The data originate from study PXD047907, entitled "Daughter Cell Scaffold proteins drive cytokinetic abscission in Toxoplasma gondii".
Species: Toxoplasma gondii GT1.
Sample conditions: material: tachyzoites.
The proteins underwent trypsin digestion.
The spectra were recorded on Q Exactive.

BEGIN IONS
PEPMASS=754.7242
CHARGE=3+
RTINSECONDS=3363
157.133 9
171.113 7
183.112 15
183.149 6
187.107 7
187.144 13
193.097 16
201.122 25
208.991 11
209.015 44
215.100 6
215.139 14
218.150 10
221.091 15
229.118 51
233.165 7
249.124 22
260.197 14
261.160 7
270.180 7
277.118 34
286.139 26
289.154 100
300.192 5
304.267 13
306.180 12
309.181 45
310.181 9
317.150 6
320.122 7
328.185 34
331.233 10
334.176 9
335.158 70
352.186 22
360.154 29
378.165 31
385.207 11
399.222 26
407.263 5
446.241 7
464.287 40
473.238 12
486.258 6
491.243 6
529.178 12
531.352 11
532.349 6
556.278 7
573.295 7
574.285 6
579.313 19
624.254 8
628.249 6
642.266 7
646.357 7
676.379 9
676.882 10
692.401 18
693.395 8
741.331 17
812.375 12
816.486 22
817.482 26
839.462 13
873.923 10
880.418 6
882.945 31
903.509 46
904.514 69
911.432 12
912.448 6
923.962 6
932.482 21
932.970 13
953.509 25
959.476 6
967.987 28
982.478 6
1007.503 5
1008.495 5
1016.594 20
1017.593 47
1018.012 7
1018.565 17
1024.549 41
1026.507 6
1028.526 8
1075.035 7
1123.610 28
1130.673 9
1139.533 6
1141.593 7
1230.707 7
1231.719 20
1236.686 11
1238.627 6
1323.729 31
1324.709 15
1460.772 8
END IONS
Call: LDVAVGSC(cam)HSLVANFLDGFLK, 99%
Elemental formula: C102H160N26O30S
Theoretical neutral mass: 2261.1514 Da
Share of listed intensity explained: 34%
Bond coverage: 17 of 20
Protein: Micronemal protein 1 (MIC1, O00834)
Precursor neutral mass: 2261.151 Da
Ions assigned:
  229.118 b2
  1024.549 y9
  464.287 y4
  328.185 b3
  1323.729 y12
  882.945 y16^2+
  967.987 y18^2+
  1123.610 y10
  399.222 b4
  286.139 int DVA
  201.122 a2
  953.509 y8
  932.482 y17^2+
  579.313 y5
  692.401 y6
  260.197 y2
  839.462 y7
  385.207 int DVAV
  1236.686 y11
  873.923 y16-H2O^2+
  310.181 b3-H2O
  1460.772 y13
  446.241 int ANFL
  1075.035 y20^2+
  320.122 int DGF
  270.180 int VAV
  923.962 y17-NH3^2+
  959.476 y18-NH3^2+
  1238.627 b12
  1139.533 b11
  407.263 y3
  1007.503 y9-NH3
  300.192 a3